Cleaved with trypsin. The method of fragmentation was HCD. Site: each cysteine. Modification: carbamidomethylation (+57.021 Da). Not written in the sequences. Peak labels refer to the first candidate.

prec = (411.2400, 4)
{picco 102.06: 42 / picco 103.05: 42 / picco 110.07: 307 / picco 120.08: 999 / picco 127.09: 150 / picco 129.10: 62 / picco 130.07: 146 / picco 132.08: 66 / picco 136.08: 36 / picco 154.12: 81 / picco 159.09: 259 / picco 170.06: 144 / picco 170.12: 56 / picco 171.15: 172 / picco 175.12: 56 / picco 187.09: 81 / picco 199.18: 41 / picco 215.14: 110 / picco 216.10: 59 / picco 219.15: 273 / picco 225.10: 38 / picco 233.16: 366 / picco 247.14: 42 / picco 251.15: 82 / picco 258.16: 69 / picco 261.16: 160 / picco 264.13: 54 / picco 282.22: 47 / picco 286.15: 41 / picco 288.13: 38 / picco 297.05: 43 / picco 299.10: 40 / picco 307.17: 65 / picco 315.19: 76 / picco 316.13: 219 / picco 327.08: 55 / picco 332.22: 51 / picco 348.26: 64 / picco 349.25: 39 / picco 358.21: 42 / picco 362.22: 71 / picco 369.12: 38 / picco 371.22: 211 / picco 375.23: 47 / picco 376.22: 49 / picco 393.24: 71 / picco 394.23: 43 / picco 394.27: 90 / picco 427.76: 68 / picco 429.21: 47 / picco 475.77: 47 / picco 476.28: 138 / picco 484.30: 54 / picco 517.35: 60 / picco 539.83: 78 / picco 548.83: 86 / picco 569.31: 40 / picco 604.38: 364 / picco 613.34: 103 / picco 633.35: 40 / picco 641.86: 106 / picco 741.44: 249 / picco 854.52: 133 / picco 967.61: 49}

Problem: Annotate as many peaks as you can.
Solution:
* 102.06 = imm(E)
* 110.07 = imm(H)
* 120.08 = imm(F)
* 129.10 = y1-H2O
* 159.09 = imm(W)
* 215.14 = int(TI)
* 219.15 = int(FV-CO)
* 225.10 = int(HS)
* 233.16 = a2
* 247.14 = int(FV)
* 251.15 = int(LH)
* 258.16 = int(VW-CO)
* 261.16 = b2
* 286.15 = int(VW)
* 288.13 = int(WE-CO)
* 316.13 = int(WE)
* 362.22 = y6-H2O^2
* 371.22 = y6^2
* 427.76 = y7^2
* 429.21 = int(WEI)
* 484.30 = y8^2
* 517.35 = y4
* 539.83 = y9-H2O^2
* 548.83 = y9^2
* 604.38 = y5
* 633.35 = y10-NH3^2
* 641.86 = y10^2
* 741.44 = y6
* 854.52 = y7
* 967.61 = y8

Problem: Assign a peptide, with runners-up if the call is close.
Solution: LFVWEILHSTIRK
Assignment confidence: highly likely

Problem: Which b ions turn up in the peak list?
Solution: b2.

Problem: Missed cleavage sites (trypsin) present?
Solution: Count: 1. Location: after R12.